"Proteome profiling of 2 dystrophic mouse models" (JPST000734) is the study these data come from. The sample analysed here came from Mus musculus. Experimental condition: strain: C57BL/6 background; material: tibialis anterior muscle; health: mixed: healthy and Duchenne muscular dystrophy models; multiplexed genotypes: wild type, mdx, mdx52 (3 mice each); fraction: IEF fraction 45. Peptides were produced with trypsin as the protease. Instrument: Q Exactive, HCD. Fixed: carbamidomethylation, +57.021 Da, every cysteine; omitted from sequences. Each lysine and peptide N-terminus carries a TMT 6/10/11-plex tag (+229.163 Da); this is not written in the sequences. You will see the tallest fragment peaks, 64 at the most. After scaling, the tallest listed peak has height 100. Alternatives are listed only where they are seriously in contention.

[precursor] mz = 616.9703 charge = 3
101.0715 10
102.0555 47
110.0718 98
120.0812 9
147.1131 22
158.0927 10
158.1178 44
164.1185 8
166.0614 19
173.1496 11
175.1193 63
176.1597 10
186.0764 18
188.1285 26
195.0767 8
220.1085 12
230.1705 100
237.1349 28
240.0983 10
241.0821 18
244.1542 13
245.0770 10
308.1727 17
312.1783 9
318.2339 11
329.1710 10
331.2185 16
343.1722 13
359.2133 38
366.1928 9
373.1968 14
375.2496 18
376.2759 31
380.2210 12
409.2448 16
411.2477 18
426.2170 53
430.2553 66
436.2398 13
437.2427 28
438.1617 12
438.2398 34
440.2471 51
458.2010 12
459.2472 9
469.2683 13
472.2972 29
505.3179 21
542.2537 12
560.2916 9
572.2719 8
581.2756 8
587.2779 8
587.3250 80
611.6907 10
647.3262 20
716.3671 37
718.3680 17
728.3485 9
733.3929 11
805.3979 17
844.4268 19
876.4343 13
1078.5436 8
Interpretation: EIDEQEASASTFHR
ID confidence: very high, 99%
Modified residues: only the fixed ones
Elemental formula: C75[13C]4H122N21[15N]O29
Calculated mass: 1847.8853 Da
Error: +2.1 ppm
Backbone bonds with an ion: 13 of 13
Peaks accounted for: {"y1": 175.1193, "y2": 312.1783, "y3": 459.2472, "y4": 560.2916, "y5": 647.3262, "y6": 718.3680, "y7": 805.3979, "y8": 876.4343, "b1": 359.2133, "b2": 472.2972, "b3": 587.3250, "b4": 716.3671, "b5": 844.4268, "y1-17": 158.0927, "a1": 331.2185, "immonium Q": 101.0715, "immonium E": 102.0555, "immonium H": 110.0718, "immonium F": 120.0812, "intact tag": 230.1705}